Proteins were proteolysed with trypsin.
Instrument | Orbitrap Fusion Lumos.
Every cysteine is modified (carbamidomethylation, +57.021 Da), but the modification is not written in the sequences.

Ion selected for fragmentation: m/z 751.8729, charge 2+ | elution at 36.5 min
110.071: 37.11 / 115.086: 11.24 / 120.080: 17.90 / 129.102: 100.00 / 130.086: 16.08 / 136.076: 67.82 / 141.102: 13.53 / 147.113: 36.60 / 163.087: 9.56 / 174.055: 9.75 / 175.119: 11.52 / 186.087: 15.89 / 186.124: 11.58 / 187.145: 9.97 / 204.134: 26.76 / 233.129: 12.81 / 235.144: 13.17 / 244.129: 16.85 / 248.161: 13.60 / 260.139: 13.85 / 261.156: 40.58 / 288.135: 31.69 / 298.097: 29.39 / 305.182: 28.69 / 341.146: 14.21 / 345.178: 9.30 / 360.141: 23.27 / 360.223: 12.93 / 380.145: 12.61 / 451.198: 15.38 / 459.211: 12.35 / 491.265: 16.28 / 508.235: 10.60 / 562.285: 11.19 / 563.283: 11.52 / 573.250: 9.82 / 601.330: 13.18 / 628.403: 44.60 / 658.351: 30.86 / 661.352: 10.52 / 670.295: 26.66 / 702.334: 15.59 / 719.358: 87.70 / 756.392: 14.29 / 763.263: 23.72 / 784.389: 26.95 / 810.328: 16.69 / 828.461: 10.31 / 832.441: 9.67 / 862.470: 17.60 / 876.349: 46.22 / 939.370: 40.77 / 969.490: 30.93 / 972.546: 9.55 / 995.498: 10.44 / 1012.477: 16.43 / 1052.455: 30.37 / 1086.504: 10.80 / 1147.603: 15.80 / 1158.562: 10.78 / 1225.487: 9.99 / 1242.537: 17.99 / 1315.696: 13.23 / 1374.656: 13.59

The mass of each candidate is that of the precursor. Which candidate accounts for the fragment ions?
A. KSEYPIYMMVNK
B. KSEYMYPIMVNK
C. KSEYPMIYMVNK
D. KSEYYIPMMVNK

D, sequence KSEYYIPMMVNK. Matched b and y ions stand at 10 for A, 10 for B, 10 for C and 13 for D.

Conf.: 0.99
Fragment annotation: 129.102 [y1-H2O], 130.086 [y1-NH3], 136.076 [imm Y], 147.113 [y1], 244.129 [y2-NH3], 261.156 [y2], 345.178 [b3], 360.141 [int. PMM], 360.223 [y3], 380.145 [int. SEY], 459.211 [int. PMMV], 491.265 [y4], 508.235 [b4], 573.250 [int. PMMVN], 702.334 [y6-NH3], 719.358 [y6], 756.392 [a6], 784.389 [b6], 832.441 [y7], 995.498 [y8], 1012.477 [b8], 1158.562 [y9], 1374.656 [y11]